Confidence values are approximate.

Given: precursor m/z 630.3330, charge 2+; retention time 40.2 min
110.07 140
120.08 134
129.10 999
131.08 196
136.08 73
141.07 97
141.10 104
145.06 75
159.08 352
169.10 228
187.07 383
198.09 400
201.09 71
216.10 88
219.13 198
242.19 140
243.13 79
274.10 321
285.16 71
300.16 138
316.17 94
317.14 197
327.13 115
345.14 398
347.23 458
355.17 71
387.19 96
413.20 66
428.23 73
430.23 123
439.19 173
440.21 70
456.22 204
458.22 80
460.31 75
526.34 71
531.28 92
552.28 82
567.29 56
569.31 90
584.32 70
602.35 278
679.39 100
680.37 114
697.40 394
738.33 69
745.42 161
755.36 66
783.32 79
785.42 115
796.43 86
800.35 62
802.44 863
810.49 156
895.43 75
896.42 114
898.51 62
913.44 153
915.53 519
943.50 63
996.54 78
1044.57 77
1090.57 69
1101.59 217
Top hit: ASGELGNGNIKLS
Chance of being right: 0.99
Molecular formula: C52H90N16O20 | Precursor mass error: -0.2 ppm | Explained intensity: 58% | From protein: Proliferating cell nuclear antigen (PCNA, P12004) | Position in protein: 171-183 | Species: Homo sapiens
What each peak is: 802.44 is y(8); 915.53 is y(9); 347.23 is y(3); 198.09 is b(3)-H2O; 345.14 is b(4); 187.07 is int GE; 159.08 is b(2); 274.10 is int SGE; 1101.59 is y(11); 219.13 is y(2); 317.14 is a(4); 131.08 is a(2); 745.42 is y(7); 913.44 is b(10); 242.19 is int IK; 300.16 is int GEL; 785.42 is y(8)-NH3; 327.13 is b(4)-H2O; 896.42 is b(10)-NH3; 141.07 is b(2)-H2O; 387.19 is int SGEL; 216.10 is b(3); 243.13 is int EL; 783.32 is b(9)-NH3; 1044.57 is y(10); 895.43 is b(10)-H2O; 460.31 is y(4); 145.06 is int SG; 285.16 is int LGN; 800.35 is b(9); 898.51 is y(9)-NH3

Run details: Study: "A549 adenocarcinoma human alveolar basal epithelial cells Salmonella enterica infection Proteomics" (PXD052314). Organisms in this study: Escherichia coli and Homo sapiens. Recorded for this sample: strain: A549; material: cells. These are peptides measured without any protease digest. Spectra were acquired by HCD fragmentation; the instrument was Orbitrap Exploris 480.